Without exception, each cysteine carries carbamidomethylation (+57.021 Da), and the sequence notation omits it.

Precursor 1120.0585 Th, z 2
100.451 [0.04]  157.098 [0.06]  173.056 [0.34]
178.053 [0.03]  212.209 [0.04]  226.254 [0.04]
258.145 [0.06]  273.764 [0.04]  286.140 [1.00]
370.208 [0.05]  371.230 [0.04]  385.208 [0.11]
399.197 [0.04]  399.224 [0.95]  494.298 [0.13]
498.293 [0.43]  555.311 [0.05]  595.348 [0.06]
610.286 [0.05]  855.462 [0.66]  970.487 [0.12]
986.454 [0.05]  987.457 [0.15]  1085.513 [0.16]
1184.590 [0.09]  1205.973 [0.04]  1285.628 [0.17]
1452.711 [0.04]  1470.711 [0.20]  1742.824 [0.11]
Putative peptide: [+43.0058]-EILVGDVGQTVDDPYTTFVK, fairly confident
Modified residues: carbamylation on the N-terminus
Calculated mass: 2238.1056 Da
Error: -1.4 ppm
Matched intensity: 88%
Bonds covered: 13 of 19
From protein: Cofilin-1 (Cfl1, P18760)
Protein positions: 54-73
Taxon: Mus musculus
Marked peaks: 157.098 [internal VG] | 173.056 [b1] | 258.145 [a2] | 286.140 [b2] | 371.230 [a3] | 385.208 [internal LVGD] | 399.224 [b3] | 494.298 [y4] | 498.293 [b4] | 555.311 [b5] | 595.348 [y5] | 610.286 [internal PYTTF] | 855.462 [y7] | 970.487 [y8] | 1085.513 [y9] | 1184.590 [y10] | 1285.628 [y11] | 1452.711 [y13-H2O] | 1470.711 [y13]

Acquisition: Origin (species): Mus musculus. Experimental condition: strain: NIH3T3; material: cell lysate; extract: biotinylated 20(S)-hydroxycholesterol probe pulldown. For digestion, trypsin was used. Fragmentation used: HCD.